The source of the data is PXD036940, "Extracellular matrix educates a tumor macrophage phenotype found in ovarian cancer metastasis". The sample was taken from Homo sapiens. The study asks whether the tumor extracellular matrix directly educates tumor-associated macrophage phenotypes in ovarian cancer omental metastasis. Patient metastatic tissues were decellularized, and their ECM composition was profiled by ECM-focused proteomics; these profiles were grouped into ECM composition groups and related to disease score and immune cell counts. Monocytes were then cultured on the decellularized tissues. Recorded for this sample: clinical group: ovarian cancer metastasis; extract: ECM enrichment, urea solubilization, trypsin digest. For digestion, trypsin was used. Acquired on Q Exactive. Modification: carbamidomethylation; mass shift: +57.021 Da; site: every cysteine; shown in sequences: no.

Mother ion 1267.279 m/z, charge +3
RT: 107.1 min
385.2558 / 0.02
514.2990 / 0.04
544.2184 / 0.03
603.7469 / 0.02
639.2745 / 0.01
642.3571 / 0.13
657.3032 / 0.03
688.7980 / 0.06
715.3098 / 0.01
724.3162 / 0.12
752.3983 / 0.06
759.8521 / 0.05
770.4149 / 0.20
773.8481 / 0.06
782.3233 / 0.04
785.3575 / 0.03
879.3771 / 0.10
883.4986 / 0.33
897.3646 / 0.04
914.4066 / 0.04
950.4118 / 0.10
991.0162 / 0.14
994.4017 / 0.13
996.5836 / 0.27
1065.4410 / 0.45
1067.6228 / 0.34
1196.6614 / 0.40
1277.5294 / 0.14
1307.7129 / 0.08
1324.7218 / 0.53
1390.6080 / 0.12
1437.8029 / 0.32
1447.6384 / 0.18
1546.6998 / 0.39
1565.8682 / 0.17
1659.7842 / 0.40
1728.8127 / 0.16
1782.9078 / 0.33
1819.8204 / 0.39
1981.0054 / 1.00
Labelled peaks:
ion	m/z
y3	385.2558
y4	514.2990
y5	642.3571
y6	770.4149
y7	883.4986
y8	996.5836
y9	1067.6228
y10	1196.6614
y11	1324.7218
y12	1437.8029
y13	1565.8682
y15	1782.9078
y17	1981.0054
y17++	991.0162
b9	879.3771
b10	950.4118
b11	1065.4410
b13	1277.5294
b14	1390.6080
b15	1447.6384
b15++	724.3162
b16	1546.6998
b16++	773.8481
b17	1659.7842
b18	1819.8204
y6-H2O	752.3983
y11-NH3	1307.7129
b15-H2O++	715.3098
PTGCQ internal	544.2184
PTGCQL internal	657.3032
Candidate: APDAGGCLHADPDLGVLCPTGCQLQEALLQQERPI
Posterior probability: 0.99
Not ruled out: -
PTMs: only the fixed ones
Theoretical neutral mass: 3798.8128 Da
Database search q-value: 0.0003
From protein: Fibrinogen beta chain (FGB, P02675)
Location: 89-123
Order taken from the database: A1-H9, P12-D13, P19-T20, G21-C22, R33-I35